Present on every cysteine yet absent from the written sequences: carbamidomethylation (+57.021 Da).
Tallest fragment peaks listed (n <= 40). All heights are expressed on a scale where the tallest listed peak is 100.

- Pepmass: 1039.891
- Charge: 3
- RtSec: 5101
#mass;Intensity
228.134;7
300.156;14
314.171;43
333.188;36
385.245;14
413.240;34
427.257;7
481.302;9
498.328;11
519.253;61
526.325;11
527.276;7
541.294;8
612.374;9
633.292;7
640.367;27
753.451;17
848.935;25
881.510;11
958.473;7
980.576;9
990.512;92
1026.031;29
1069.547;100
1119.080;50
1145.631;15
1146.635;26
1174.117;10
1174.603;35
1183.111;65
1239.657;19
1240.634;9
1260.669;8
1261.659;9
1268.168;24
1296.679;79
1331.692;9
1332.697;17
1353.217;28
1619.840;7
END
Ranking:
- LAEVLGGIQVSAPSVPVVTNVEARPN(deam)ADASR (strong)
- LAEVLGGIQVSAPSVPVVTN(deam)VEARPNADASR (very weak)
These differ only in where the modification sits.
Modified residues: deamidation on N26; Formula: C134H225N39O46; Bonds covered: 14 of 30; Protein match: Malonyl CoA-acyl carrier protein transacylase (fabD, Q1D340); Protein positions: 211-241; Taxon: Myxococcus xanthus; Neutral mass: 3116.651 Da; Residues the ladder does not order: L1-E3, P13-V15, P16-E22, A23-N26, A27-D28, A29-R31
Peaks accounted for for the first candidate:
y21²⁺ 1069.547
y19²⁺ 990.512
y26²⁺ 1296.679
y23²⁺ 1183.111
y5 519.253
y22²⁺ 1119.080
b3 314.171
y3 333.188
y23-NH3²⁺ 1174.603
b4 413.240
y20²⁺ 1026.031
y27²⁺ 1353.217
b7 640.367
y16²⁺ 848.935
y25²⁺ 1268.168
y24²⁺ 1239.657
b8 753.451
internal AEV 300.156
a4 385.245
b9 881.510
b5 526.325
a5 498.328
b10 980.576
a7 612.374
y9 958.473
internal QV 228.134

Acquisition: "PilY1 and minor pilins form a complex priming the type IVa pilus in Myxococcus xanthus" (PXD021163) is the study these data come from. The analysed material came from Myxococcus xanthus DK 1622. Experimental condition: strain: DK1622 derivative. Digest: trypsin. Data were collected on Q Exactive.